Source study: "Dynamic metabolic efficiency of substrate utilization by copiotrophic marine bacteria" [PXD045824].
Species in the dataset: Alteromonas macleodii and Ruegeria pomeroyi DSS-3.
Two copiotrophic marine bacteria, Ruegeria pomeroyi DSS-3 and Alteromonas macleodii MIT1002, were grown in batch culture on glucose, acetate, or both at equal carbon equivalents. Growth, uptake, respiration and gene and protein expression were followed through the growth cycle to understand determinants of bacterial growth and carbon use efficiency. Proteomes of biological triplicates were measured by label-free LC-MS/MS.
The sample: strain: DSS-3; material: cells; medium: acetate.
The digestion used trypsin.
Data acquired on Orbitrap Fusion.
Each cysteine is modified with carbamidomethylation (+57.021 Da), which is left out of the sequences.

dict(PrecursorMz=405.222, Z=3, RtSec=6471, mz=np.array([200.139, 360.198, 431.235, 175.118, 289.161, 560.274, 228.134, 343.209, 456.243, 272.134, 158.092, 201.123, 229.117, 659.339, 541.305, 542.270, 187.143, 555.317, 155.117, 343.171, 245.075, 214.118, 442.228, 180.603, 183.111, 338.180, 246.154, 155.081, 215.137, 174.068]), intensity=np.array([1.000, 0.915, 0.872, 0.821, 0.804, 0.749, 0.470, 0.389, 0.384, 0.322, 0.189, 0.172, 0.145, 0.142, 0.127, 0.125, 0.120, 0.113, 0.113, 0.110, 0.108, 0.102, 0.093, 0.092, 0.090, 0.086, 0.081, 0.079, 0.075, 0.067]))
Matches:
1) NILDVVEAAGGR 0.99
PTMs: none; Matched intensity: 84%; Bonds covered: 8 of 11; Protein match: Endoribonuclease L-PSP family protein (SPOA0400, Q5LKI1); Measured neutral mass: 1212.644 Da
Annotation:
158.092	y1-NH3
175.118	y1
180.603	y4++
200.139	a2
201.123	internal-LD-CO
228.134	b2
229.117	internal-LD
272.134	y3-NH3
289.161	y3
343.171	y4-NH3
360.198	y4
431.235	y5
456.243	b4
541.305	y11-H2O++
542.270	y6-H2O
555.317	b5
560.274	y6
659.339	y7